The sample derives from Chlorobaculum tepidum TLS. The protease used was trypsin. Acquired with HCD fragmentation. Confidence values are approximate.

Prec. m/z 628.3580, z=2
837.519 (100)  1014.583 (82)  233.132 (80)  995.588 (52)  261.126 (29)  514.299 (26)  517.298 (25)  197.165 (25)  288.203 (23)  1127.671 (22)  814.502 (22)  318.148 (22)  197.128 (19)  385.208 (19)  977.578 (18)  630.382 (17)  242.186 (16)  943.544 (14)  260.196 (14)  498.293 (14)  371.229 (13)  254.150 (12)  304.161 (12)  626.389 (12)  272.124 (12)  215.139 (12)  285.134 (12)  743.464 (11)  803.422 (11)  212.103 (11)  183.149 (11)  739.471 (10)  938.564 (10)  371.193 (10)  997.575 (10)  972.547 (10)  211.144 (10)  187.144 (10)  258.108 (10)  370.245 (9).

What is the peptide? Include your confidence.
M[Oxidation]IGTPILPEIR
Confidence: 99%

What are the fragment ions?
y2 288.203 | y4 514.299 | y7 837.519 | y8 938.564 | y9 995.588 | y9²⁺ 498.293 | b2 261.126 | b3 318.148 | y9-H2O 977.578 | b2-CH4SO 197.128 | b3-CH4SO 254.150 | a2 233.132 | PI-CO internal 183.149 | PI internal 211.144
Probable co-eluting peptide: KIAEALIEQLK (2+), giving b2 242.186 | y2 260.196 | y4 517.298 | b6 626.389 | y5 630.382 | b7 739.471 | y6 743.464 | y7 814.502 | y8 943.544 | y9 1014.583 | y10 1127.671